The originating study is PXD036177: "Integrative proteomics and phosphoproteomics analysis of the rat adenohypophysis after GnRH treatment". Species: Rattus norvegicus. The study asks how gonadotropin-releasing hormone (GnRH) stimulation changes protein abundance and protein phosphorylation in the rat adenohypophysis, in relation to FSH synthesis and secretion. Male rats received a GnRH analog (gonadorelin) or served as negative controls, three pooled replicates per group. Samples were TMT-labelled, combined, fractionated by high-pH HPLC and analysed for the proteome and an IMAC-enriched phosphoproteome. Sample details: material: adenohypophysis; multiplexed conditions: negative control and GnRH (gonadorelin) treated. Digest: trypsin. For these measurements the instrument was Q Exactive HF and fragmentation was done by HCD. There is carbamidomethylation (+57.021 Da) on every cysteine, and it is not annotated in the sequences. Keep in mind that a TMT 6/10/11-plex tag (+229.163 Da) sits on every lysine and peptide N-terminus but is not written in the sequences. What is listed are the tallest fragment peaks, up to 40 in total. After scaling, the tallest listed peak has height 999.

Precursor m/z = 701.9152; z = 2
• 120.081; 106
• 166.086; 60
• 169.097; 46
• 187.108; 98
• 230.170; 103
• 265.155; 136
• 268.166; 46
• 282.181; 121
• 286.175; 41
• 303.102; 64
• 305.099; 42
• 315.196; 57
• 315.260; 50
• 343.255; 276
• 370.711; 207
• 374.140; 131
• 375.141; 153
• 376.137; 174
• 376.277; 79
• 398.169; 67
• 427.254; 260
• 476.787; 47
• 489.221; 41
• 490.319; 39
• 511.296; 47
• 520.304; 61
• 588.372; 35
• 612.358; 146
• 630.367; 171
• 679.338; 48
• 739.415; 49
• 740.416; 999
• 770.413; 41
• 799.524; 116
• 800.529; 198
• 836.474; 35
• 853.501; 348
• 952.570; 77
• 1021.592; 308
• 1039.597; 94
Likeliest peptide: IPGDQIVSVVF
Assignment confidence: 0.99
Error: +6.3 ppm
Matched intensity: 58%
Bonds covered: 8 of 10
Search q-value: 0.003
Source protein: Heparan sulfate proteoglycan 2 (Hspg2, F1LTJ5)
Location: 126-136
Neutral mass: 1401.816 Da
Specificity: one end was not made by the enzyme
Order taken from the database: P2-D4
Annotated peaks: imm(F) 120.08 | y1 166.09 | int. VS-H2O 169.10 | int. VS 187.11 | cleaved tag 230.17 | y2 265.16 | int. VSV-H2O 268.17 | int. VSV 286.18 | a1 315.26 | b1 343.26 | int. PGDQ 398.17 | b4 612.36 | b5 740.42 | b6-NH3 836.47 | b6 853.50 | b7 952.57 | b8-H2O 1021.59 | b8 1039.60